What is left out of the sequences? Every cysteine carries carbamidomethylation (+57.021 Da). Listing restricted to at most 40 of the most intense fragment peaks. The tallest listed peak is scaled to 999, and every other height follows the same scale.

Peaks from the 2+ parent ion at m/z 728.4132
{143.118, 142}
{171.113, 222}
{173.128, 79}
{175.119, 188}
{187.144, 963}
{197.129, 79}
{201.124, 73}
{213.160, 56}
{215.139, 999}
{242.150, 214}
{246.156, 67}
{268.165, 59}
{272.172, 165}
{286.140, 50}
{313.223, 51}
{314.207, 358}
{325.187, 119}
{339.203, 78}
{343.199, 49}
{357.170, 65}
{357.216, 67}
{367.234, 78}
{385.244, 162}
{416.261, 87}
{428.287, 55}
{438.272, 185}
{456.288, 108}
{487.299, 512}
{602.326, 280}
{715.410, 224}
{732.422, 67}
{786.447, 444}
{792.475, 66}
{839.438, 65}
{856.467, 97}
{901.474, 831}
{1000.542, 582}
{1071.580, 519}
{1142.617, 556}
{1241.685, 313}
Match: TIVAAVDAIDAGIAR (firm, 99%)
Modifications: none | Molecular formula: C63H110N18O21 | Error: +1.8 ppm | Share of listed intensity explained: 87% | From protein: 2,3,4,5-tetrahydropyridine-2-carboxylate N-succinyltransferase (dapD, Q0RCS7) | Residues: 36-50 | Observed mass: 1454.812 Da | Residues whose order the peaks leave open: T1-I2, G12-I13
What each peak is: 215.139 is b2 | 187.144 is a2 | 901.474 is y9 | 1000.542 is y10 | 1142.617 is y12 | 1071.580 is y11 | 487.299 is y5 | 786.447 is y8 | 314.207 is b3 | 1241.685 is y13 | 602.326 is y6 | 715.410 is y7 | 171.113 is internal-VA | 242.150 is internal-VAA | 175.119 is y1 | 438.272 is b5-H2O | 385.244 is b4 | 143.118 is internal-VA-CO | 416.261 is y4 | 197.129 is b2-H2O | 367.234 is b4-H2O | 246.156 is y2 | 213.160 is internal-IV | 286.140 is internal-AVD

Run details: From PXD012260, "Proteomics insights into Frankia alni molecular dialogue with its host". In terms of species, the sample is from Frankia alni ACN14a. The sample: strain: ACN14a. Digestion of the proteins employed trypsin. Instrument of acquisition: Q Exactive.